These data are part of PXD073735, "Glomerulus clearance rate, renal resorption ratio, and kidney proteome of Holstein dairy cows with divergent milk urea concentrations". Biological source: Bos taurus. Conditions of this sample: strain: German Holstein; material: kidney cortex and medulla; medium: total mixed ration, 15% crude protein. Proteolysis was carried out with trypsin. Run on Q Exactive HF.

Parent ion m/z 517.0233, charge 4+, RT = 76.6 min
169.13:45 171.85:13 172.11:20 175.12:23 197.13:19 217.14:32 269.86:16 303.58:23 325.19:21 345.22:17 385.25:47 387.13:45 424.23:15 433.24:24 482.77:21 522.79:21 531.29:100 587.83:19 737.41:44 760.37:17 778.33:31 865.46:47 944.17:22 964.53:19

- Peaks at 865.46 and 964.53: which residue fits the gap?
  Gap: 99.07 | Match: valine (V) | Residue mass: 99.07

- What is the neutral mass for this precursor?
  Using (m/z − 1.00728) × 4, the mass is 2064.064 Da.

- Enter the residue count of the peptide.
  Length: 17 residues.

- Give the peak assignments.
  175.12 (y1), 385.25 (y3), 737.41 (y6), 865.46 (y7), 433.24 (y7^2+), 964.53 (y8), 482.77 (y8^2+), 531.29 (y9^2+), 587.83 (y10^2+), 778.33 (b6), 424.23 (y7-H2O^2+), 522.79 (y9-NH3^2+), 217.14 (a2), 169.13 (internal PV-CO), 197.13 (internal PV), 325.19 (internal PVQ), 387.13 (internal PC[+71.0371]D), 760.37 (internal PC[+71.0371]DFLI)

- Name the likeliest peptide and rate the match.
  MIPC[+71.0371]DFLIPVQSQHPIR, 99%

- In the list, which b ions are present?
  b6.

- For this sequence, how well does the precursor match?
  The error is -0.4 ppm, given a calculated m/z of 517.0235.